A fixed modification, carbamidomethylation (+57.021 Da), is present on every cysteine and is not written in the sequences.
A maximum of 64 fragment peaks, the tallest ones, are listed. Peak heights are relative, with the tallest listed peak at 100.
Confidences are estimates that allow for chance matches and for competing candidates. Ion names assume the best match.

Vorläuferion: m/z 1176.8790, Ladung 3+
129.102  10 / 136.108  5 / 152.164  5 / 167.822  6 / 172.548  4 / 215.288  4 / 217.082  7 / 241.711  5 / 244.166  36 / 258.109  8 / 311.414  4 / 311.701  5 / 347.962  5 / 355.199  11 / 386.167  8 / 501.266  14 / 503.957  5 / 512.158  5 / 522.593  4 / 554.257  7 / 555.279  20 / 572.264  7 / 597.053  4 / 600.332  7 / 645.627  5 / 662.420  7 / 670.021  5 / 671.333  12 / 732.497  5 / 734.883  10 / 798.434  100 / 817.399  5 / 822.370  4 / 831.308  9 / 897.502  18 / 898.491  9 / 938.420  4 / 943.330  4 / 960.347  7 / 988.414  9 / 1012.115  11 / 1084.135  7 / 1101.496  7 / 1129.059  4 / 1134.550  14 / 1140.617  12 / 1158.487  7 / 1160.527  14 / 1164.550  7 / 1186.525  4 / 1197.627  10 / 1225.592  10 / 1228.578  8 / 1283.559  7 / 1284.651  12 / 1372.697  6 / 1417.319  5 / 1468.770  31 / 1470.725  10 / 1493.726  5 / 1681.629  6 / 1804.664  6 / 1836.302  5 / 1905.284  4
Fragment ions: y(2) = 244.166; y(4) = 501.266; y(5) = 600.332; y(7) = 798.434; y(8) = 897.502; y(11) = 1140.617; y(12) = 1197.627; y(15) = 1468.770; y(15)(2+) = 734.883; y(23)(2+) = 1228.578; b(2) = 217.082; b(7) = 831.308; b(8) = 960.347; y(1)-H2O = 129.102; y(3)-H2O = 355.199; b(8)-NH3 = 943.330; int(QE) = 258.109; int(EQQ) = 386.167; int(PTVQE) = 555.279
Top candidate: SENENQEQ[Deamidated]IEESKEQQEPSSGGSVVPTVQEPK (confidence 35%) / SENENQEQIEESKEQQEPSSGGSVVPTVQEPK isolated at M+1 (confidence 25%) / SENEN[Deamidated]QEQIEESKEQQEPSSGGSVVPTVQEPK (confidence 10%) / SEN[Deamidated]ENQEQIEESKEQQEPSSGGSVVPTVQEPK (confidence 5%)
Neutral mass: 3527.615 Da

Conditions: The sample was prepared from Homo sapiens. Sample details: clinical group: histologically normal; time: adult; material: B cells; extract: basic reversed-phase peptide fractionation; method: basic reversed-phase fractionation, LTQ Orbitrap Elite; fraction: 16. Proteolysis was carried out with trypsin. Precursor fragmentation: HCD.